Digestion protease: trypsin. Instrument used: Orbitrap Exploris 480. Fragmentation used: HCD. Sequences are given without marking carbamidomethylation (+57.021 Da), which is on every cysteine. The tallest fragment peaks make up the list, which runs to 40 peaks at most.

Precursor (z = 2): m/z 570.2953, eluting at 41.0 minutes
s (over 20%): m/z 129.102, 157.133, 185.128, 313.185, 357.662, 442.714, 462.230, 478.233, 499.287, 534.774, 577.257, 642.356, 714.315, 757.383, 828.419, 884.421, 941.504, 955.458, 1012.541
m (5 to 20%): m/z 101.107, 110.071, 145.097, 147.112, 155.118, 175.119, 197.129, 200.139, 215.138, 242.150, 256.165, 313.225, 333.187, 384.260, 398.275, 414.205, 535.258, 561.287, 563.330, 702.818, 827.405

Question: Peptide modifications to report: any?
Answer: None.

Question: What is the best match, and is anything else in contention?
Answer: ALAGLHDETGR (99%)

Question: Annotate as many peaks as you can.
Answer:
175.119 → y(1) +R
333.187 → y(3) +TG
462.230 → y(4) +E
577.257 → y(5) +D
714.315 → y(6) +H
357.662 → y(6)^2
827.405 → y(7) +L
414.205 → y(7)^2
884.421 → y(8) +G
442.714 → y(8)^2
955.458 → y(9) +A
478.233 → y(9)^2
534.774 → y(10)^2 +L
185.128 → b(2) +AL
256.165 → b(3) +A
313.185 → b(4) +G
563.330 → b(6) +LH
157.133 → a(2)
561.287 → parent-H2O^2
242.150 → internal-LAG
110.071 → imm. H
Probable co-eluting peptide: KALADPAVAER (2+, m/z 570.82): b(2) 200.139, b(3) 313.225, b(4) 384.260, b(5) 499.287, y(6) 642.356, y(7) 757.383, y(8) 828.419, y(9) 941.504, y(10) 1012.541